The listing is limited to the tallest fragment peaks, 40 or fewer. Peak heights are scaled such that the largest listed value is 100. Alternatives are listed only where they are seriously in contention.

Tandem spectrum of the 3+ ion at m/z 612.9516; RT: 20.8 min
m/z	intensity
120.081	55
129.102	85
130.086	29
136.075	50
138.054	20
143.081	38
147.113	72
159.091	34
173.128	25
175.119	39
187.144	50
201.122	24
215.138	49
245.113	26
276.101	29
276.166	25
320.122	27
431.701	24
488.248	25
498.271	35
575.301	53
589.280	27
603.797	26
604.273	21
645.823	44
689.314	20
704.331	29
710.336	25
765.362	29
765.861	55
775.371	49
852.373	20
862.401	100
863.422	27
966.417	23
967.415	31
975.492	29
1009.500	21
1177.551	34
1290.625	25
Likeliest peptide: AAM(ox)QELSDLSAEHYQK
How sure: 99%
Competing matches: -
Formula: C77H121N21O29S
Theoretical neutral mass: 1835.8360 Da
Matched intensity: 62%
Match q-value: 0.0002
Peak annotations:
147.113	y1
575.301	y4
704.331	y5
775.371	y6
862.401	y7
431.701	y7++
975.492	y8
488.248	y8++
1177.551	y10
589.280	y10++
1290.625	y11
645.823	y11++
710.336	y12++
143.081	b2
129.102	y1-H2O
130.086	y1-NH3
765.362	y13-H2O++
765.861	y13-NH3++
173.128	LS-CO internal
201.122	LS internal
276.101	M(ox)Q internal
136.075	Imm-Y

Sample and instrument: enzyme=trypsin. MS2 fragmentation method: HCD.